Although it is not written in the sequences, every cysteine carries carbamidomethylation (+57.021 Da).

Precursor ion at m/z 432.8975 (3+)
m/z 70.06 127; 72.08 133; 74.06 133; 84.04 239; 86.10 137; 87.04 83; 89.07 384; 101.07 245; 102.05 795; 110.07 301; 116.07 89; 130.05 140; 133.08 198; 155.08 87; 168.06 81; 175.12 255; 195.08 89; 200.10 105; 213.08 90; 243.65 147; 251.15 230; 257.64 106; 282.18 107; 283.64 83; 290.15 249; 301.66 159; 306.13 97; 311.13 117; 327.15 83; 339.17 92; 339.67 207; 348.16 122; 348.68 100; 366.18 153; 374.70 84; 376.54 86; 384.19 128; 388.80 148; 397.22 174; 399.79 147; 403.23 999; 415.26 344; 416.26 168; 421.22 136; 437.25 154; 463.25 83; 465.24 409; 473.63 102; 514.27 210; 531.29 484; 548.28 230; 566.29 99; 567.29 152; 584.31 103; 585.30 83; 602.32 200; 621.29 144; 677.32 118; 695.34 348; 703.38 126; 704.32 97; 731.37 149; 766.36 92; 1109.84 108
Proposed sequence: HLDVTEAQIDR
Chance of being right: 0.90
Competing matches: none
Elemental formula: C54H89N17O20 | Cleavages seen: 9 of 10 | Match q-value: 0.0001 | Protein match: NH(3)-dependent NAD(+) synthetase (nadE, I3R5Z8) | Position in protein: 243-253 | Measured neutral mass: 1295.671 Da | Order taken from the database: H1-L2
Peak identities: imm. V = 72.08 | imm. E-18 = 84.04 | imm. L/I = 86.10 | imm. Q = 101.07 | imm. E = 102.05 | imm. H = 110.07 | y1 = 175.12 | b2 = 251.15 | y2 = 290.15 | y5(2+) = 301.66 | b6-18(2+) = 339.17 | b3-18 = 348.16 | b3 = 366.18 | y3 = 403.23 | a4 = 437.25 | b4 = 465.24 | y4-17 = 514.27 | y4 = 531.29 | b5-18 = 548.28 | b5 = 566.29 | y5-18 = 584.31 | y5-17 = 585.30 | y5 = 602.32 | b6-18 = 677.32 | b6 = 695.34 | y6 = 731.37 | b7 = 766.36

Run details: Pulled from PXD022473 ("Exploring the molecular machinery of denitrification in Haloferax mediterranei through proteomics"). Species of origin: Haloferax mediterranei ATCC 33500. Sample conditions: strain: R-4 (ATCC 33500); material: membrane fraction (detergent micelles); genotype: wild type; treatment: anaerobic with 50 mM nitrate (denitrifying); time: 6 days anaerobic incubation; medium: 20% salt water with 0.5% yeast extract; extract: Triton X-100 solubilised membrane proteins; method: reversed-phase peptide LC, positive ESI QTOF, Auto MS/MS. Proteolytic enzyme: trypsin. MS/MS fragmentation: CID.